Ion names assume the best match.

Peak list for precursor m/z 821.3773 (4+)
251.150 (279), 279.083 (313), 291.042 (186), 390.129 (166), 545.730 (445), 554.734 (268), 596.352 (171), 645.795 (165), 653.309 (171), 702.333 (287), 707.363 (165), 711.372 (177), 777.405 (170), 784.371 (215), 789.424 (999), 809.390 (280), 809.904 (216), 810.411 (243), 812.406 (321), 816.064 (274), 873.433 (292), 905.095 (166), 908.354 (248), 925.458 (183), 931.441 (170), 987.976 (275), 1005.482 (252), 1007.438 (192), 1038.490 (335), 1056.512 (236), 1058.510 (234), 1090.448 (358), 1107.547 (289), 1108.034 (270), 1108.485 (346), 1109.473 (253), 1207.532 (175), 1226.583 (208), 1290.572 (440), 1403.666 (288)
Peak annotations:
mz,ion
596.352,y5
711.372,y6 +D
925.458,y8 +DV
1056.512,y9 +M
1290.572,y11 +SM[Oxidation]
645.795,y11++
1403.666,y12 +L
702.333,y12++
809.390,y14++ +TI
873.433,y16++ +GA
987.976,y18++ +ND
1038.490,y19++ +T
279.083,b2 +MM[Oxidation]
908.354,b8
1108.485,b10 +VT
554.734,b10++
1207.532,b11 +V
1226.583,y11-CH4SO
777.405,y14-CH4SO++
1090.448,b10-H2O
545.730,b10-H2O++
Match: MM[Oxidation]VDKDGDVTVTNDGATILSM[Oxidation]MDVDHQIAK
Confidence in the match: possible
Could also be: M[Oxidation]MVDKDGDVTVTNDGATILSM[Oxidation]MDVDHQIAK, unlikely; MM[Oxidation]VDKDGDVTVTNDGATILSMM[Oxidation]DVDHQIAK, unlikely; M[Oxidation]MVDKDGDVTVTNDGATILSMM[Oxidation]DVDHQIAK, unlikely
Protein match: T-complex protein 1 subunit epsilon (CCT5, P48643)
Protein's organism: Homo sapiens

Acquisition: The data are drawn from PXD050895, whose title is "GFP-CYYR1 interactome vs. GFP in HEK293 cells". Derived from Homo sapiens. Experimental condition: strain: HEK293; material: cell lysate; extract: GFP-Trap affinity pull-down. The protease used was trypsin. The peptide ions were fragmented by HCD; the mass spectrometer was Q Exactive HF-X.